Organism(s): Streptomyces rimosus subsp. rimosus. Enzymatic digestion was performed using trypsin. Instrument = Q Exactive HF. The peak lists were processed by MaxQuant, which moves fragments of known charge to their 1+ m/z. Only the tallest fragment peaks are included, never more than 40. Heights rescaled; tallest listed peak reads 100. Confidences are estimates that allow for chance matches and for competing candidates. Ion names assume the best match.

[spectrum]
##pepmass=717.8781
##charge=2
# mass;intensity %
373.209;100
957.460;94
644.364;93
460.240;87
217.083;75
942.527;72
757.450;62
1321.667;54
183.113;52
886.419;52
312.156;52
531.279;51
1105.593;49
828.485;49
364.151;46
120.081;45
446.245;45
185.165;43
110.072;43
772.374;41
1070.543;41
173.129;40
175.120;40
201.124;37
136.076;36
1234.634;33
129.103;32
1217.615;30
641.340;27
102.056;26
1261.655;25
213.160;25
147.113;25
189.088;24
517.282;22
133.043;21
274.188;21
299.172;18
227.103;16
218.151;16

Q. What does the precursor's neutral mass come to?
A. Evaluating 2 × (m/z − 1.00728) gives 1433.742 Da.

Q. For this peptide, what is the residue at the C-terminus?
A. The residue is lysine (K).

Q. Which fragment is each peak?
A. y1 +K at 147.11, y3 +PE at 373.21, y4 +S at 460.24, y5 +A at 531.28, y6 +L at 644.36, y7 +I at 757.45, y8 +A at 828.49, y9 +N at 942.53, y10 +Y at 1105.59, y11 +E at 1234.63, y12 +S at 1321.67, b2 +IS at 201.12, y1-18 at 129.10, y11-17 at 1217.62, b2-18 at 183.11, b3-18 at 312.16, a2 at 173.13, internal SE-28 at 189.09, internal SE at 217.08, internal PE at 227.10, internal NAI at 299.17, imm E at 102.06, imm Y at 136.08

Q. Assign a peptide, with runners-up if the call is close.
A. ISEYNAILASPEK 0.99

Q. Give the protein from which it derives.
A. DNA gyrase subunit A (gyrA2, A0ABY3Z2N0), residues 475 to 487.

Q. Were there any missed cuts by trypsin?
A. No missed cleavages.